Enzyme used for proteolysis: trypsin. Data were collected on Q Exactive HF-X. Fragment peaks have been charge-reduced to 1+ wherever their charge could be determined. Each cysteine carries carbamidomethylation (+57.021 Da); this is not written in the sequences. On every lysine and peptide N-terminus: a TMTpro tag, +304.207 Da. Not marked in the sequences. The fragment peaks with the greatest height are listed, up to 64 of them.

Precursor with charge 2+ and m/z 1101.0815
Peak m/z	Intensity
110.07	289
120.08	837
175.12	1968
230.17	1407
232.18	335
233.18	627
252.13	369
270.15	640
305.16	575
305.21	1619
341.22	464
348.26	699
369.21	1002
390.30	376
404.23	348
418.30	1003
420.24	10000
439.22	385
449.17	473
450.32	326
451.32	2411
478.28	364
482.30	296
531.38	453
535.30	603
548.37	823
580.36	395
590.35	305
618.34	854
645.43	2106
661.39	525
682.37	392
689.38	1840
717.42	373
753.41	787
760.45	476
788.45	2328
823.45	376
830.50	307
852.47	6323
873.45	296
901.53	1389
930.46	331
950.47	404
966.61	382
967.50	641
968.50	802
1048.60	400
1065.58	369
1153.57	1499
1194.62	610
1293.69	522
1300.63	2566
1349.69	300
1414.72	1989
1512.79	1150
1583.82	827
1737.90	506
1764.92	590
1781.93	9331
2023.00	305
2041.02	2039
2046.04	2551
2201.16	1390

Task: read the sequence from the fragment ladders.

Precursor: m/z 1101.0815; charge: 2+; neutral mass: 2200.148 Da.

y ladder from the C-terminus, baseline water + proton = 19.018:
y1 175.12: +156.10 = R
y? 478.28: +303.16 = a gap that could be F + R
y? 535.30: +57.02 = G
y? 682.37: +147.07 = F
y? 753.41: +71.04 = A
y? 852.47: +99.06 = V
y? 967.50: +115.03 = D
y? 1153.57: +186.07 = a gap that could be W, or A + D, or E + G
y? 1300.63: +147.06 = F
y? 1512.79: +212.16 = a gap that could be L/I + V
y? 1583.82: +71.03 = A
y? 1781.93: +198.11 = a gap that could be P + T
What is left from the last y ion to MH+: 419.23 = D with the terminal +304.21

b ladder, starting at 1.007 for a proton, read from the N-terminus:
b1 420.24: +419.23 = D with the terminal +304.21
b3 618.34: +198.10 = a gap that could be P + T
b4 689.38: +71.04 = A
b5 788.45: +99.07 = V
b6 901.53: +113.08 = L/I
b7 1048.60: +147.07 = F
b? 1349.69: +301.09 = a gap that could be D + W

Reading, N- to C-terminus: D(198.10 Da)AVLF(186.07 Da)DVAFG(303.16 Da)R (unresolved stretches are given as masses). Mass does not tell L from I, so L stands for either.

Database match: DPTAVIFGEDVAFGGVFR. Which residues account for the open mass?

198.10: PT, 198.100 by calculation
186.07: GE, 186.064 by calculation
303.16: GVF, 303.158 by calculation
Whole peptide: calculated 2200.149 Da, measured 2200.148.

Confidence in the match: 99%
Fragment matches: 175.12 y1+, 478.28 y4+, 535.30 y5+, 682.37 y6+, 753.41 y7+, 852.47 y8+, 967.50 y9+, 1153.57 y11+, 1300.63 y12+, 1512.79 y14+, 1583.82 y15+, 1781.93 y17+, 420.24 b1+, 618.34 b3+, 689.38 b4+, 788.45 b5+, 901.53 b6+, 1048.60 b7+, 1349.69 b10+, 305.16 y2-NH3+, 404.23 y3-NH3+, 950.47 y9-NH3+, 590.35 a3+, 661.39 a4+, 760.45 a5+, 2201.16 precursor+, 252.13 internal PTA-H2O, 270.15 internal PTA, 369.21 internal PTAV, 449.17 internal FGED, 482.30 internal PTAVI, 120.08 imm. F, 305.21 cleaved tag